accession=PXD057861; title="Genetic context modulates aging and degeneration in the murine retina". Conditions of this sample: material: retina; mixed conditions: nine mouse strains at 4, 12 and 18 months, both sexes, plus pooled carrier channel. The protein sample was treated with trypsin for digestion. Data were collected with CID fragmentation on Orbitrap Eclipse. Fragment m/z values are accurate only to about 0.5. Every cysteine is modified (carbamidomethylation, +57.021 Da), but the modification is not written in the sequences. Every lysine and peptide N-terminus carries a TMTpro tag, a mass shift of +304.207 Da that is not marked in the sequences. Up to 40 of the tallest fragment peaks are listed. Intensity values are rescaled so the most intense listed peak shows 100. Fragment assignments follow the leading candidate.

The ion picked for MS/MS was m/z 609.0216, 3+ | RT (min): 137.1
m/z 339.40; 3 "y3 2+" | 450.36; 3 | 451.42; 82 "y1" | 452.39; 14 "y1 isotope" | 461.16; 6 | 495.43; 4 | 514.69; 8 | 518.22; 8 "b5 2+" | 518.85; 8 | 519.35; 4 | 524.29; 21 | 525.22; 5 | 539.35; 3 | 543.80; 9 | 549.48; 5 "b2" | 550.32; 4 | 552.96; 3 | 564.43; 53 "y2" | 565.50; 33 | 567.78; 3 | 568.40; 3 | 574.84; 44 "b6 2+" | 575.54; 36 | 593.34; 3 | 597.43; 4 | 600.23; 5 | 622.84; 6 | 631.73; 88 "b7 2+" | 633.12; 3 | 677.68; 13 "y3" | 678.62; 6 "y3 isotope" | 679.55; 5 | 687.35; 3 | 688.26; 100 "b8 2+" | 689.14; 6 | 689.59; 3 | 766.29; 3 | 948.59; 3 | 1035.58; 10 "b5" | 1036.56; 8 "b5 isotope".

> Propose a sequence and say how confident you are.
EDWWNLLLK [confident, 99%]